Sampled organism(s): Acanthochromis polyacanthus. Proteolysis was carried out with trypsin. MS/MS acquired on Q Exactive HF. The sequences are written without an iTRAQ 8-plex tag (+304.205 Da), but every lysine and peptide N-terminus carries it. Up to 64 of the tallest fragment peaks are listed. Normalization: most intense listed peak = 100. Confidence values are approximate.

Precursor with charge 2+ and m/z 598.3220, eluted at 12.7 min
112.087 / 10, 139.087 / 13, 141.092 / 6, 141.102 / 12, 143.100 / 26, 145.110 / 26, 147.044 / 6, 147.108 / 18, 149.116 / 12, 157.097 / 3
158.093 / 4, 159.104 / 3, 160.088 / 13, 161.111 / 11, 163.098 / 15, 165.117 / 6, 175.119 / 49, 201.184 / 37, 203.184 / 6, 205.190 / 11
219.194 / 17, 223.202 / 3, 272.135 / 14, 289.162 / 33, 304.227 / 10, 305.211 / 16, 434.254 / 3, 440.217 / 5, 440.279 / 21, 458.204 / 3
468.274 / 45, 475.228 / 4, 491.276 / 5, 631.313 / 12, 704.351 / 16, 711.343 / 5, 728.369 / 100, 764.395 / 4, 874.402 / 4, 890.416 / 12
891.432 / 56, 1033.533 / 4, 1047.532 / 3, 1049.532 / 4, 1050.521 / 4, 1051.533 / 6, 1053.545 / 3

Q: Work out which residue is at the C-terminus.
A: Arginine [R].

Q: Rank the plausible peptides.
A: YPGVGENR
Certainty: high

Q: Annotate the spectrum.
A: 112.087 (immonium R-17), 157.097 (internal GV), 158.093 (y1-17), 175.119 (y1), 272.135 (y2-17), 289.162 (y2), 305.211 (intact tag), 440.217 (internal PGVGE), 440.279 (a1), 458.204 (y4-17), 468.274 (b1), 475.228 (y4), 631.313 (y6), 711.343 (y7-17), 728.369 (y7)

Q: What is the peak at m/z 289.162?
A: The peak at m/z 289.162 is the ion y2, which here means the last 2 residues (NR), charge 1+.

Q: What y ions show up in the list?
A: y1, y2, y4, y6 and y7.

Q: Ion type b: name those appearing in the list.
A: b1.